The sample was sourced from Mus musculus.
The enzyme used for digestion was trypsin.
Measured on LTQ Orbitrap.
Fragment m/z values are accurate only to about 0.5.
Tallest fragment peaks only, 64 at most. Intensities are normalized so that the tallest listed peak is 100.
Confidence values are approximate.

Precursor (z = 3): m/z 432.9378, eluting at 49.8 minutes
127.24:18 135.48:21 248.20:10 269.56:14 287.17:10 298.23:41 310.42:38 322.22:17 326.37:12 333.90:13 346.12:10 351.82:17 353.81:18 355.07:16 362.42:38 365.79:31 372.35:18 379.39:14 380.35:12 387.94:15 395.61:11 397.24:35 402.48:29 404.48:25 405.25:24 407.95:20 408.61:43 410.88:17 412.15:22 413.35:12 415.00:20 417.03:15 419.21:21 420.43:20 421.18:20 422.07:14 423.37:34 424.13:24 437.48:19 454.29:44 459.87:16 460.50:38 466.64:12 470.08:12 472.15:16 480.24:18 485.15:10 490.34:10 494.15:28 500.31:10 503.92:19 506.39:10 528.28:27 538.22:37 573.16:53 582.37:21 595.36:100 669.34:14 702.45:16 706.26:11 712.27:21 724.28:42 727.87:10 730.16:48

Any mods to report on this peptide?
Yes, modified as follows: a heavy SILAC label on K1 and a heavy SILAC label on R11.

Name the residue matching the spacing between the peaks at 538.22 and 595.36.
Observed 57.14, residue mass 57.02, matched to glycine (G).

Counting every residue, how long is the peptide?
Length: 11 residues.

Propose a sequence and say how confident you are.
K[Label:13C(6)]LVIIEGDLER[Label:13C(6)] (very strong)

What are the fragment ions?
{"248.20": "b2", "287.17": "b5^2", "298.23": "y5^2", "310.42": "y2", "351.82": "b6^2", "419.21": "y7^2", "423.37": "y3", "460.50": "b4", "538.22": "y4", "595.36": "y5", "702.45": "b6", "724.28": "y6"}

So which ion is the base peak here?
Peak at m/z 595.36, assigned y5: the last 5 residues (GDLER), charge 1+.